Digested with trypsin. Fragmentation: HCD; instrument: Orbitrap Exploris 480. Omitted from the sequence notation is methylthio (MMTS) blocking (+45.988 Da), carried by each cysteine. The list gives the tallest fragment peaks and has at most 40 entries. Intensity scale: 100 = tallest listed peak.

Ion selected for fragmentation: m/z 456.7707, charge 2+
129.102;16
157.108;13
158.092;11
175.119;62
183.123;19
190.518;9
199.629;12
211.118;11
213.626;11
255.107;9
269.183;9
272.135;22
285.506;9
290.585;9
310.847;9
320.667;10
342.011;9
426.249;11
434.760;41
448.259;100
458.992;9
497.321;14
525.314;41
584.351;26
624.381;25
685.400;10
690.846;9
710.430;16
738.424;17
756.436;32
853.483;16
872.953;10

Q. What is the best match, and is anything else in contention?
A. RATPVVNR (99%)

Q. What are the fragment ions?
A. 448.259 precursor-NH3 2+ | 175.119 y1 | 525.314 b5 | 756.436 y7 | 584.351 y5 | 624.381 b6 | 272.135 y2-NH3 | 738.424 b7 | 710.430 a7 | 497.321 a5 | 157.108 y1-H2O | 426.249 b4 | 158.092 y1-NH3 | 213.626 b4 2+ | 211.118 b2-NH3 | 685.400 y6

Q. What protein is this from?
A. 5-methyltetrahydropteroyltriglutamate--homocysteine S-methyltransferase (Mp_1g04570, A0AAF6ALH6), residues 492 to 499 (not unique: other genes encoding it, 1).

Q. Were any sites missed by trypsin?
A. The count is 1, after R1.

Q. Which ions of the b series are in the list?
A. b4, b5, b6 and b7.